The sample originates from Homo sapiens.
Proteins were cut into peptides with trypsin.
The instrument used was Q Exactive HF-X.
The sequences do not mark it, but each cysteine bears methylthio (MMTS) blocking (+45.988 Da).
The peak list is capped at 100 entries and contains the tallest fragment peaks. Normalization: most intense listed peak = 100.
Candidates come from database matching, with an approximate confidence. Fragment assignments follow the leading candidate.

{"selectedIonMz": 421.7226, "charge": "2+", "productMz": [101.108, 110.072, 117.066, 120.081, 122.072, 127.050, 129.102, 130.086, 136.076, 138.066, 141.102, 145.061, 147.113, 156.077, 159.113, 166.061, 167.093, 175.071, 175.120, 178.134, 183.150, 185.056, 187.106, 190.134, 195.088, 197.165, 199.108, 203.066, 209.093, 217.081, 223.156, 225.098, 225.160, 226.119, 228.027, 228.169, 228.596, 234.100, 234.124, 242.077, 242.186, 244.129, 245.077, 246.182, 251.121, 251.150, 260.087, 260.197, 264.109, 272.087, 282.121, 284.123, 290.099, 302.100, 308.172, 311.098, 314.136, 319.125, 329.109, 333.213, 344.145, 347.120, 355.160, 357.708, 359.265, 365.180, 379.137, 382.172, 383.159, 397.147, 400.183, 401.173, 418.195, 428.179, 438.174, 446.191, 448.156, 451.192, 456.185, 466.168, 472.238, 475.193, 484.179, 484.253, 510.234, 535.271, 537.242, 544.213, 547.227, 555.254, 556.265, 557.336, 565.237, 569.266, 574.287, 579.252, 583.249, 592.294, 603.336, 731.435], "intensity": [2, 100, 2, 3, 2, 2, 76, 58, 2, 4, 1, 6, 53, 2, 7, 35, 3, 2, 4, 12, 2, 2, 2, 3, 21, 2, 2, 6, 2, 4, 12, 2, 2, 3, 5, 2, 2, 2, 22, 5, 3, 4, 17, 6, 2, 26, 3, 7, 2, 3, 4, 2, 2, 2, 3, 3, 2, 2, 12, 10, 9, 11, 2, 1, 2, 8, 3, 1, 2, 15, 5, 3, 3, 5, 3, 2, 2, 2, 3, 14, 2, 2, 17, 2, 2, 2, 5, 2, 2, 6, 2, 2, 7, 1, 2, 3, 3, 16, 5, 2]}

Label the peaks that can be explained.
147.113 is y1, 246.182 is y2, 333.213 is y3, 535.271 is y5, 592.294 is y6, 365.180 is y7++, 251.150 is b2, 308.172 is b3, 510.234 is b5, 129.102 is y1-H2O, 130.086 is y1-NH3, 228.169 is y2-H2O, 574.287 is y6-H2O, 579.252 is b6-H2O, 223.156 is a2, 242.077 is internal-GSD-H2O, 260.087 is internal-GSD, 264.109 is internal-HGS-H2O, 272.087 is internal-SDS-H2O, 282.121 is internal-HGS, 290.099 is internal-SDS, 347.120 is internal-GSDS, 397.147 is internal-HGSD, 101.108 is immonium K, 110.072 is immonium H

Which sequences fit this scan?
IHGSDSVK - high

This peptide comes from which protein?
Putative nucleoside diphosphate kinase (NME2P1, O60361), residues 102 to 109 (shared; other genes: 1).